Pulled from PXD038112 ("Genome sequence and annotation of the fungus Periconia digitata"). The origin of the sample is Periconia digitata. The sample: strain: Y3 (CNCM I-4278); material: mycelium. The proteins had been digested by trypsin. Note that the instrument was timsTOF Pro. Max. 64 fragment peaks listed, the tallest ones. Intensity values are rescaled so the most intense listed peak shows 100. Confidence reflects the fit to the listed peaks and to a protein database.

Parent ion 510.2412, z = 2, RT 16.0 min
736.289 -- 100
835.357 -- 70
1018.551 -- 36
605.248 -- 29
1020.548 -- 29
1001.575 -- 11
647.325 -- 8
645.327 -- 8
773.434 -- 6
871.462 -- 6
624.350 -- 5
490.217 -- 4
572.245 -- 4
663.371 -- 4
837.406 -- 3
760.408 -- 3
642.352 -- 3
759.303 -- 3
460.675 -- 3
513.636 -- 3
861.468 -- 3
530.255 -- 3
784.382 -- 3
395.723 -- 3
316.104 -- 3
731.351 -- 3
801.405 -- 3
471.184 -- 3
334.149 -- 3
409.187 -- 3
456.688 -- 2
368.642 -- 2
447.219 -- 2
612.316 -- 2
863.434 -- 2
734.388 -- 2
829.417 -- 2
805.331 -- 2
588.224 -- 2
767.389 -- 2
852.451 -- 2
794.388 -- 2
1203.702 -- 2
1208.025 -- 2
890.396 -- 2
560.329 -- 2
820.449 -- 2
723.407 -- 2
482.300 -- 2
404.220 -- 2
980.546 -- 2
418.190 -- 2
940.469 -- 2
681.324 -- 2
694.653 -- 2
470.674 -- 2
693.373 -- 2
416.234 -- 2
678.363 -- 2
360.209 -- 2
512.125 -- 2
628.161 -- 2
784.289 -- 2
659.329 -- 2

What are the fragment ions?
736.289: y6
835.357: y7
605.248: y5
490.217: y4
530.255: b5
409.187: y7-18^2
368.642: y6^2
588.224: y5-17
418.190: y7^2

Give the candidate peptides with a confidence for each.
ALVMDEADR - fairly confident, 95%

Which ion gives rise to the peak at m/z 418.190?
The ion y7^2 accounts for m/z 418.190: the last 7 residues (VMDEADR), charge 2+.